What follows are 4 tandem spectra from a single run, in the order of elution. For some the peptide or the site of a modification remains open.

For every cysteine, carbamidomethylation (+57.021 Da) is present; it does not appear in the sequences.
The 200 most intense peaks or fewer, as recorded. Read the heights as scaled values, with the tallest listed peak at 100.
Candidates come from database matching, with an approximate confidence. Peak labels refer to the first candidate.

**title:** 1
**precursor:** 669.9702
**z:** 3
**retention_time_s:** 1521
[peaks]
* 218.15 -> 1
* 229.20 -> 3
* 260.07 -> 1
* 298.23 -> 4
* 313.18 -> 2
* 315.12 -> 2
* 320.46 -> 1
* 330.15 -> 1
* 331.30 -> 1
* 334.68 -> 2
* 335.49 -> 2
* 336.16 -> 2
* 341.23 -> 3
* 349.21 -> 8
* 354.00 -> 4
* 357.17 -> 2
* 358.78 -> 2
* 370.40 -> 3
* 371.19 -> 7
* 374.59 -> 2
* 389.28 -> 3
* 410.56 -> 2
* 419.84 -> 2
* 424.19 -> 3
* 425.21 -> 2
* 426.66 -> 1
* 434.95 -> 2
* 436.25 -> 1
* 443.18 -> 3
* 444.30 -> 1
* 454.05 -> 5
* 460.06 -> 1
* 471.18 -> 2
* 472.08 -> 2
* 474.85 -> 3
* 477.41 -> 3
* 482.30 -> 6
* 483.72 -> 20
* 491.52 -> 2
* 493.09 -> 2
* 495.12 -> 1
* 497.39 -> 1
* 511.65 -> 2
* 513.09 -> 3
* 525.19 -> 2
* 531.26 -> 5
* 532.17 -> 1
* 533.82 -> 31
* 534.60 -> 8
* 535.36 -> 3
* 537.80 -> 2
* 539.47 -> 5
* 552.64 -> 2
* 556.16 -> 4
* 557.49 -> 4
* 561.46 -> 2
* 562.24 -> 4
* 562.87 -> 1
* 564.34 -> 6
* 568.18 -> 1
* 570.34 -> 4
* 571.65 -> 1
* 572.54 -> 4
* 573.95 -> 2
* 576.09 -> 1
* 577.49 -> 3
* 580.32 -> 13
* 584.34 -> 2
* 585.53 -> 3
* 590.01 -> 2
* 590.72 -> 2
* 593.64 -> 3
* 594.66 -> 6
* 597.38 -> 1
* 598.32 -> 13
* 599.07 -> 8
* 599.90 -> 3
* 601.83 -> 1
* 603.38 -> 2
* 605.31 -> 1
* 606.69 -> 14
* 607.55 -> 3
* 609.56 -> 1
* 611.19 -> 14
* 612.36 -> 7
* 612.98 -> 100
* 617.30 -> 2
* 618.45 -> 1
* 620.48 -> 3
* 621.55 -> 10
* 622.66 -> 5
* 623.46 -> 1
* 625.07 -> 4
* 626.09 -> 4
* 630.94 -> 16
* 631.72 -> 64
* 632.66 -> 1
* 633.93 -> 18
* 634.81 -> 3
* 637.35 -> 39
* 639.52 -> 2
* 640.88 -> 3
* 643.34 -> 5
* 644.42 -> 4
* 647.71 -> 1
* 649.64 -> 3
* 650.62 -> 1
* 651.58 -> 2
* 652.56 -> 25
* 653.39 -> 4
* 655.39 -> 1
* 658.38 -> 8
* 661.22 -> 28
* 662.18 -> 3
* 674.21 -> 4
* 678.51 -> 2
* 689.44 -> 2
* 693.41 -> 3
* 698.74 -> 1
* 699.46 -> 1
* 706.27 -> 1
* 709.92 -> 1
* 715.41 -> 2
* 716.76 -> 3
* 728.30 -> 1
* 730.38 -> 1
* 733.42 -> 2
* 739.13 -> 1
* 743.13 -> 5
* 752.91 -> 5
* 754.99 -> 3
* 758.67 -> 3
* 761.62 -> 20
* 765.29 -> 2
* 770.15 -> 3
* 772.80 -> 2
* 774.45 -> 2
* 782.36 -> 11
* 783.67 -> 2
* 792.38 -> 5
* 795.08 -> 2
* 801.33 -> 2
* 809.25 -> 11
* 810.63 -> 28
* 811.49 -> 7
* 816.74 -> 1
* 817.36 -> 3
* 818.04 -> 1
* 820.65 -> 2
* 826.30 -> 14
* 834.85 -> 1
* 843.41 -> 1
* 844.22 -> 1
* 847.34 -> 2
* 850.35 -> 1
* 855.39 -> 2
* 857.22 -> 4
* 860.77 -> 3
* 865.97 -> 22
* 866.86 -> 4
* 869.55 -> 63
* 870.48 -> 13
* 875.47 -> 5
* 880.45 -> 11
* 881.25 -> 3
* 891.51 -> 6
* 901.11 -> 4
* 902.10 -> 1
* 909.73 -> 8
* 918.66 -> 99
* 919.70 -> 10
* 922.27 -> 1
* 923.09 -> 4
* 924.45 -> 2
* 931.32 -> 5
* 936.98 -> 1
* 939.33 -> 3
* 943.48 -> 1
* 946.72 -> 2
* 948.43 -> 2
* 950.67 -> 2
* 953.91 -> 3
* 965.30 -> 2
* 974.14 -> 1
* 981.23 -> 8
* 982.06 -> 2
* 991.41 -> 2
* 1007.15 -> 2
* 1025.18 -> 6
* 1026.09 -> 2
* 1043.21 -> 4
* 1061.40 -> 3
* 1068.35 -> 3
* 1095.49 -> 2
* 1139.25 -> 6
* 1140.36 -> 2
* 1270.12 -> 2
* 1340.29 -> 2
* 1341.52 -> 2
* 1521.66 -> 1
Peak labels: y3 at 315.12, b4-18 at 371.19, b4 at 389.28, y4 at 443.18, y9(2+) at 483.72, y10(2+) at 533.82, y11(2+) at 598.32, y17(3+) or b6 at 612.98, y12(2+) at 633.93, p-98(3+) at 637.35, y15-98(2+) at 761.62, y14(2+) at 782.36, y15(2+) at 810.63, y16-98(2+) at 826.30, y16-18(2+) at 865.97, y17-98(2+) at 869.55, y17-18(2+) or y17-17(2+) at 909.73, y17(2+) at 918.66, b10 at 1043.21
Best match: TASEGS(ph)EAETPEAPKQPAK
How sure: probable, 95%
Formula: C80H131N22O36P
Share of listed intensity explained: 43%
From protein: La-related protein 7 (Larp7, Q05CL8)
Observed mass: 2006.889 Da
Order taken from the database: T1-A2, S3-E4, S6-E7, P11-K15, P17-K19

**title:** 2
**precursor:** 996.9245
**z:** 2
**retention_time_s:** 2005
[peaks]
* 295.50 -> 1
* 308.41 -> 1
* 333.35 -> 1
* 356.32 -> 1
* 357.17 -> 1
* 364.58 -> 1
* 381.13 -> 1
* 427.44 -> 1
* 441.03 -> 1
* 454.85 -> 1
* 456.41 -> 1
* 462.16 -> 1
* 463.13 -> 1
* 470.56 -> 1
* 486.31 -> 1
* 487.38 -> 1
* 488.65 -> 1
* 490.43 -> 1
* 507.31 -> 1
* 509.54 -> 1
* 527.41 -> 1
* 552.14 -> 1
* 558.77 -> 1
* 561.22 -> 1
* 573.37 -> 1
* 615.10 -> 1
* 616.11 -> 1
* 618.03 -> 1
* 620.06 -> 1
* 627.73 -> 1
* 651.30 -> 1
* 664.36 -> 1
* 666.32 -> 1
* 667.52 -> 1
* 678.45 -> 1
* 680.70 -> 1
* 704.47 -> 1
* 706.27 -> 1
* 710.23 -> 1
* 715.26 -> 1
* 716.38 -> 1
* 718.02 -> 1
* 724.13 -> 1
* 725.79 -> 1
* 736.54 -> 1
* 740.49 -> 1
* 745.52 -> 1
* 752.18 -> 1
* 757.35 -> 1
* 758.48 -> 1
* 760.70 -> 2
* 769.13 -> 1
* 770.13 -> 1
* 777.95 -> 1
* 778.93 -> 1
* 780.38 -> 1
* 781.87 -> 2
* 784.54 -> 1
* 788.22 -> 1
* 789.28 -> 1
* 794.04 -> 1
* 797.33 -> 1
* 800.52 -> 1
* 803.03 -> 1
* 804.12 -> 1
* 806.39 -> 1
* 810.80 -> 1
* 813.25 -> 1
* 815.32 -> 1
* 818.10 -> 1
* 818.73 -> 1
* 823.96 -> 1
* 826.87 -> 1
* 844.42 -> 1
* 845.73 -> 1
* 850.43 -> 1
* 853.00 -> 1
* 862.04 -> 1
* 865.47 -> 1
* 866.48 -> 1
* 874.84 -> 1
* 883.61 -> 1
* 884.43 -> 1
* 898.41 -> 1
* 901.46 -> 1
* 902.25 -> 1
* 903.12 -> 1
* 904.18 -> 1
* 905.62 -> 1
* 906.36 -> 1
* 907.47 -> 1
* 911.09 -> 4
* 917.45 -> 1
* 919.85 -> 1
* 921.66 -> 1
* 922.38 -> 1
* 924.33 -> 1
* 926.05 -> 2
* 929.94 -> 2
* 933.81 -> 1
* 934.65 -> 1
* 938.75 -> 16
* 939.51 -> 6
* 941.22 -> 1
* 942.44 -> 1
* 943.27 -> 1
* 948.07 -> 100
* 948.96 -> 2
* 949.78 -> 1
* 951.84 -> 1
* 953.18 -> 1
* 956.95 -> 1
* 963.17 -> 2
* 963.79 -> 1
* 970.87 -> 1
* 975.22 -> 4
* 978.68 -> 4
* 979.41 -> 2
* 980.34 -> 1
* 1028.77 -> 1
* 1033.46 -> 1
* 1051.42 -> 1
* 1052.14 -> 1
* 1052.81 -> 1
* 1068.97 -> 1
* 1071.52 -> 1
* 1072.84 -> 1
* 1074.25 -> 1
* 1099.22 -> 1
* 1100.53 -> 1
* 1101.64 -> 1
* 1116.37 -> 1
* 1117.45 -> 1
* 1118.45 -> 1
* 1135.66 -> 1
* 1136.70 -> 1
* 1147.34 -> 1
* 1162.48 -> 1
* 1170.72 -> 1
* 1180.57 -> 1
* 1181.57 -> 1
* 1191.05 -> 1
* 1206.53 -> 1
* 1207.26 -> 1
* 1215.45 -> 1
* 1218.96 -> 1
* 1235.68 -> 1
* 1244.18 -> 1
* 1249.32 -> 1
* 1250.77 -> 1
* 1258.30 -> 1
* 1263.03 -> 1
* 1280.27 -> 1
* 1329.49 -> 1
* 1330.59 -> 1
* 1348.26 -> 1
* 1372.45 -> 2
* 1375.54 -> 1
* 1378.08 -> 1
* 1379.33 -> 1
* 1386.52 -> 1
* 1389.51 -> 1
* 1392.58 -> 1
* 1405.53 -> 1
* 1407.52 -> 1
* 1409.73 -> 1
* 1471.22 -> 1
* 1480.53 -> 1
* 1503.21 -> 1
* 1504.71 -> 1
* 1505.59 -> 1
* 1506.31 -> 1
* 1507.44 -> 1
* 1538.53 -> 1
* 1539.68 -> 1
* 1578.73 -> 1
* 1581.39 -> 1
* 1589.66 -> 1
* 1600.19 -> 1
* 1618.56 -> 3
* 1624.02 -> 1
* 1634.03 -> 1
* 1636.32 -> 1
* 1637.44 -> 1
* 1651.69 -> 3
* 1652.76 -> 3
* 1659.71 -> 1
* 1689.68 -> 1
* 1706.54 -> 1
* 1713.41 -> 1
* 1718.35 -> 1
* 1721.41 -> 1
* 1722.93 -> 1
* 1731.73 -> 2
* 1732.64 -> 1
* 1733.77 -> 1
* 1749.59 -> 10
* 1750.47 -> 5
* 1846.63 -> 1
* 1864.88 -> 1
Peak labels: y15(2+) at 911.09, p-98(2+) at 948.07, b14-18 at 1618.56, b15-98 at 1651.69, b15-98 13C at 1652.76, b15 at 1749.59, b15 13C at 1750.47
Best match: TASETRS(ph)EGSEYEEIPK
How sure: uncertain, 50%
Runners-up: TAS(ph)ETRSEGSEYEEIPK, outside chance, 30%; TASET(ph)RSEGSEYEEIPK, outside chance, 10%
Positional isomers that this scan does not fully resolve.
From protein: Protein PRRC2A (Prrc2a, Q7TSC1)
Observed mass: 1991.834 Da

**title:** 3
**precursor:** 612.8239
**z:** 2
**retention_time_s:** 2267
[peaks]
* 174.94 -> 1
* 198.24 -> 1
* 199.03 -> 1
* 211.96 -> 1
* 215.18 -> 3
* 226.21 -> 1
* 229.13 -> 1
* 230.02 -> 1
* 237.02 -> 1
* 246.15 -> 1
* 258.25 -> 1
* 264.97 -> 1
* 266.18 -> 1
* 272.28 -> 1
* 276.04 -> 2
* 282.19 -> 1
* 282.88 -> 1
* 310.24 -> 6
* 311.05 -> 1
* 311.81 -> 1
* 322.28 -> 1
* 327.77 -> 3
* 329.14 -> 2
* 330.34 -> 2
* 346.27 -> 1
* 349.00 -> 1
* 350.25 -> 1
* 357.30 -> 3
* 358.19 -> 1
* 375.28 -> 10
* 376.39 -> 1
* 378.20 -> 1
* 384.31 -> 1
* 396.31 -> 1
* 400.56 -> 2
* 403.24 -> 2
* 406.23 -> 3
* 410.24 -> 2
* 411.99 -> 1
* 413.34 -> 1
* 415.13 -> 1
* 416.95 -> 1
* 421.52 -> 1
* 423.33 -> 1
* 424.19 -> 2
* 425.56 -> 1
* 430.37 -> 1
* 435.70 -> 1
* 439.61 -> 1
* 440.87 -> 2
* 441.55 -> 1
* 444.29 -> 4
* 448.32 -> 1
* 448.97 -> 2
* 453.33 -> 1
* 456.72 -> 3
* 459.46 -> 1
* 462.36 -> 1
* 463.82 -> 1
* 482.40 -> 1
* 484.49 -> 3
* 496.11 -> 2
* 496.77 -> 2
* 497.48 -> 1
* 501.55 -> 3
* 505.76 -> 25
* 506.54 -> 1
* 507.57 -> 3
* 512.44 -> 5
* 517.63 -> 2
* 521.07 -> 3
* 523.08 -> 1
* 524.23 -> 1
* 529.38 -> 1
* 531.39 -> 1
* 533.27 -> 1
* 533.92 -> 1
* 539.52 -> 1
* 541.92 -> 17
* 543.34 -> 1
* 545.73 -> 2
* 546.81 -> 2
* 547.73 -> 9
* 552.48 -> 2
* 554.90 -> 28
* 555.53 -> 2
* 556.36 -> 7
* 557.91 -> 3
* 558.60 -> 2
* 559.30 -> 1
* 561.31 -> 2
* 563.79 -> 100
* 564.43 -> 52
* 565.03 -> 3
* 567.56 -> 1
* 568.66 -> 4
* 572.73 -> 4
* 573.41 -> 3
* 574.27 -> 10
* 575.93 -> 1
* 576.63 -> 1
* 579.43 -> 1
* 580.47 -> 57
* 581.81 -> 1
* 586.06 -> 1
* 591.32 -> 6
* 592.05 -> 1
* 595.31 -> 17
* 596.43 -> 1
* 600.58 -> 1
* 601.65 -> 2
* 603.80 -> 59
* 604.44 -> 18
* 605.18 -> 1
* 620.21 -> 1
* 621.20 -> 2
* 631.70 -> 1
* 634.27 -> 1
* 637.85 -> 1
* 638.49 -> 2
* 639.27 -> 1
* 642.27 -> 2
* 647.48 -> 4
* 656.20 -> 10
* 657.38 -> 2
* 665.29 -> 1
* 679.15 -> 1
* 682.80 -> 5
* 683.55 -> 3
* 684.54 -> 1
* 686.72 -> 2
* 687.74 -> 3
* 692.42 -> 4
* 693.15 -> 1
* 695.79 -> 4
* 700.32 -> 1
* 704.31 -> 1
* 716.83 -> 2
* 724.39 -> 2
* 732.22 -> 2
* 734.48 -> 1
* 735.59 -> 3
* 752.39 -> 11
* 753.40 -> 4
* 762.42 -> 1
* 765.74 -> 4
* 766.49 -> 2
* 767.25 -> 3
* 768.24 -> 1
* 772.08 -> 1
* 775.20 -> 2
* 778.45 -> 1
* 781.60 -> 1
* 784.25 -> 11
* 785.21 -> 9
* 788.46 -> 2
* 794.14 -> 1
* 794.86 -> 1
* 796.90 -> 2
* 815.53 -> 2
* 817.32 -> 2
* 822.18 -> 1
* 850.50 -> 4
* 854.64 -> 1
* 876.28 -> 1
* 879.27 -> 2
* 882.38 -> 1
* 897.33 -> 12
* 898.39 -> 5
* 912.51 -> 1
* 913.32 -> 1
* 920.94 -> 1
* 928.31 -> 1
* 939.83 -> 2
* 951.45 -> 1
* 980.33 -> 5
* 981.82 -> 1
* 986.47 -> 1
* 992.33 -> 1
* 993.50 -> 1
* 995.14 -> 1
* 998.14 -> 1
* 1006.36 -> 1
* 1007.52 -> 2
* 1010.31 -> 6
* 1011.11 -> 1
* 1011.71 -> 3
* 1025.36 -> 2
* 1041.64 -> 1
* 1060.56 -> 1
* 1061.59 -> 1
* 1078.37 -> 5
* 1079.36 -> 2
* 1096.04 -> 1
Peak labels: b2 at 215.18, b3-18 at 310.24, y3 at 375.28, y3 13C at 376.39, y4-98 at 444.29, y8(2+) at 505.76, y4 at 541.92, p-98(2+) at 563.79, p-18(2+) at 603.80, y5 at 656.20, y5 13C at 657.38, b7-98 at 752.39, b7-98 13C at 753.40, y6-17 at 767.25, y6-17 13C at 768.24, y6 at 784.25, b7 at 850.50, y7-18 at 879.27, y7 at 897.33, y7 13C at 898.39, b9-98 at 980.33, y8 at 1010.31, y8 13C at 1011.11, b9 at 1078.37, b9 13C at 1079.36
Best match: LTLLKNS(ph)PMK
How sure: secure, 99%
Formula: C51H94N13O17PS
Share of listed intensity explained: 41%
From protein: Replication factor C subunit 1 (Rfc1, P35601)
Observed mass: 1223.633 Da
Order taken from the database: L1-T2, P8-M9

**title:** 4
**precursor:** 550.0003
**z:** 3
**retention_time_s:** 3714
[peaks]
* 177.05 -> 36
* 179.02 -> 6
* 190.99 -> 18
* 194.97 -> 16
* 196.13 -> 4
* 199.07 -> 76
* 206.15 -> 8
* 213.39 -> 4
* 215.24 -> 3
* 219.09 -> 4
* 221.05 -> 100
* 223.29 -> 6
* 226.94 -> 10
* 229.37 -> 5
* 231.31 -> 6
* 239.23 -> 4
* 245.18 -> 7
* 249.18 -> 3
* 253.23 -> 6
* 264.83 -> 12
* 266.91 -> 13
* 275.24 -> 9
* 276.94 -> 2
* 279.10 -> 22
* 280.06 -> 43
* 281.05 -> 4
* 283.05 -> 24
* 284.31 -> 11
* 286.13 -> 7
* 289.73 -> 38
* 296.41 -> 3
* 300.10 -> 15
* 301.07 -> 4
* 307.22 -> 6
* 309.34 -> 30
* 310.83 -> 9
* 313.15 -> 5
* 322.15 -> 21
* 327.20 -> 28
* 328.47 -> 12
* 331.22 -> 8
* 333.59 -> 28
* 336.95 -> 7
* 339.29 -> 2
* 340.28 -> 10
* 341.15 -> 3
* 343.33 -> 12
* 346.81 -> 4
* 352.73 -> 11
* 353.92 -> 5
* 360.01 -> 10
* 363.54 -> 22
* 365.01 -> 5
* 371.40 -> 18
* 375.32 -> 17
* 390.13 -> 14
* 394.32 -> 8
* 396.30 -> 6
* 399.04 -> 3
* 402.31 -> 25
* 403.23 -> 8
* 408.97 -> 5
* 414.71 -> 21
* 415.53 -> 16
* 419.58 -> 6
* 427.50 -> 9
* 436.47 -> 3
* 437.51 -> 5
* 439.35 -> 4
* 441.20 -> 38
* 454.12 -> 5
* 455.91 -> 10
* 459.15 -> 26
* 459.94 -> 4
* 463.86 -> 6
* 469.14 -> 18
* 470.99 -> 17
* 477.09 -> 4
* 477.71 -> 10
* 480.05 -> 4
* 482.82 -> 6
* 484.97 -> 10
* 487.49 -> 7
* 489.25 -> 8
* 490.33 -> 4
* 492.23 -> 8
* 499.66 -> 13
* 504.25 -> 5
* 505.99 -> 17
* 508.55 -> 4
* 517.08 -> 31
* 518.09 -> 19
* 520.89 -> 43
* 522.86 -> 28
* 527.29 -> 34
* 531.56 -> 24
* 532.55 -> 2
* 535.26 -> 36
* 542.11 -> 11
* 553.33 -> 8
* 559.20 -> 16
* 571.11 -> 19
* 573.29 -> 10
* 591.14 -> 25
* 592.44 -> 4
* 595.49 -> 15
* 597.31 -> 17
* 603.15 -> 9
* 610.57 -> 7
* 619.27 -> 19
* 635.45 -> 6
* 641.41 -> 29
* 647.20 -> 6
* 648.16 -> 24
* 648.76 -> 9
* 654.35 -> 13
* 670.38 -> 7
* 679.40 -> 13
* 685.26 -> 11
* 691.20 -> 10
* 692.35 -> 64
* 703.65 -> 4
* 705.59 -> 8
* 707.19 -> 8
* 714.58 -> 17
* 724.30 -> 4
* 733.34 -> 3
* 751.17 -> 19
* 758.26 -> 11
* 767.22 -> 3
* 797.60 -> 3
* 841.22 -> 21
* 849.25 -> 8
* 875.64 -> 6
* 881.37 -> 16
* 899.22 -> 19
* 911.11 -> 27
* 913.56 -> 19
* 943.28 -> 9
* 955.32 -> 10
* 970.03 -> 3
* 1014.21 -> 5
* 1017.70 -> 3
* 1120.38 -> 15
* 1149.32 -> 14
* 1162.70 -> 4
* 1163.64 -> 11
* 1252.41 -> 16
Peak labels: nothing assigned
Best match: unidentified
Observed mass: 1646.979 Da

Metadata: The sample was prepared from Mus musculus. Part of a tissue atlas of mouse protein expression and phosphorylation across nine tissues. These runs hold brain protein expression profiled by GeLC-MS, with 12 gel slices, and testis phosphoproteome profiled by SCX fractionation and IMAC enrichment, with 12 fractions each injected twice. The sample: run type: fraction series; material: testis; extract: phosphopeptides, SCX-IMAC enrichment; fraction: 8. Digested with trypsin. The instrument was LTQ Orbitrap, and the fragmentation method was CID. Fragment tolerance: 0.5 m/z.